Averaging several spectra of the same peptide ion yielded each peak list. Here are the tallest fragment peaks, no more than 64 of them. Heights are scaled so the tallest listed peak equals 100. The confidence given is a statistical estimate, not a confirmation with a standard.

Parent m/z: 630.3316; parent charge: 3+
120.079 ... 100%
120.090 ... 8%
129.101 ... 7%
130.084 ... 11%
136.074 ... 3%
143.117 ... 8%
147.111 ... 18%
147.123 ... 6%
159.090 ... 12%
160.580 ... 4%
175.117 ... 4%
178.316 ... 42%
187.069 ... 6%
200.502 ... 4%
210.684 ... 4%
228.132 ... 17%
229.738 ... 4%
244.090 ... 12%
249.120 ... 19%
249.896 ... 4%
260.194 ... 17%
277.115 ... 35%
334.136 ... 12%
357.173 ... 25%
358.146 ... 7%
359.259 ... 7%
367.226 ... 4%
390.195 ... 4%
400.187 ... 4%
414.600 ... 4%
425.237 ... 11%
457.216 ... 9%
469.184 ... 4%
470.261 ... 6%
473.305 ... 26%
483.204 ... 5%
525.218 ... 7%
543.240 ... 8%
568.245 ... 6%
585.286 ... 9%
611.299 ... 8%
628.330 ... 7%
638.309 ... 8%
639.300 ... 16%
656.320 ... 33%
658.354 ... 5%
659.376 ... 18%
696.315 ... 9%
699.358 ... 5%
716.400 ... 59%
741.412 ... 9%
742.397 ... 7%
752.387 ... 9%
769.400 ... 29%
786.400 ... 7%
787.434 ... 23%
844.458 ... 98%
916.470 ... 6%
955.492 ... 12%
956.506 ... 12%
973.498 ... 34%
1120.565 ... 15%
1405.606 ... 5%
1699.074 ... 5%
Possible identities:
1) INELEGIFEGAGWNVIK | 99%
Chemical formula: C87H133N21O26; Theoretical neutral mass: 1887.9731 Da; Matched intensity: 75%; Protein match: Pyruvate dehydrogenase E1 component (aceE, P0AFG8); Protein's organism: Escherichia coli
Peak identities:
120.079 ... 100% immonium F
120.090 ... 8% unknown
129.101 ... 7% y1-H2O
130.084 ... 11% y1-NH3
136.074 ... 3% unknown
143.117 ... 8% unknown
147.111 ... 18% y1
147.123 ... 6% unknown
159.090 ... 12% immonium W
160.580 ... 4% unknown
175.117 ... 4% unknown
178.316 ... 42% unknown
187.069 ... 6% int. EG
200.502 ... 4% unknown
210.684 ... 4% unknown
228.132 ... 17% b2
229.738 ... 4% unknown
244.090 ... 12% int. NE
249.120 ... 19% int. FE-CO
249.896 ... 4% unknown
260.194 ... 17% y2
277.115 ... 35% int. FE
334.136 ... 12% int. FEG
357.173 ... 25% b3
358.146 ... 7% int. GWN
359.259 ... 7% y3
367.226 ... 4% unknown
390.195 ... 4% int. IFE
400.187 ... 4% int. WNV
414.600 ... 4% unknown
425.237 ... 11% unknown
457.216 ... 9% int. GWNV
469.184 ... 4% unknown
470.261 ... 6% unknown
473.305 ... 26% y4
483.204 ... 5% unknown
525.218 ... 7% unknown
543.240 ... 8% unknown
568.245 ... 6% unknown
585.286 ... 9% unknown
611.299 ... 8% unknown
628.330 ... 7% a6
638.309 ... 8% b6-H2O
639.300 ... 16% unknown
656.320 ... 33% b6
658.354 ... 5% unknown
659.376 ... 18% y5
696.315 ... 9% unknown
699.358 ... 5% unknown
716.400 ... 59% y6
741.412 ... 9% a7
742.397 ... 7% unknown
752.387 ... 9% unknown
769.400 ... 29% b7
786.400 ... 7% unknown
787.434 ... 23% y7
844.458 ... 98% y8
916.470 ... 6% b8
955.492 ... 12% y9-H2O
956.506 ... 12% y9-H2O M+1
973.498 ... 34% y9
1120.565 ... 15% y10
1405.606 ... 5% unknown
1699.074 ... 5% unknown

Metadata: The sample comes from Escherichia coli. Peptides were fragmented with HCD.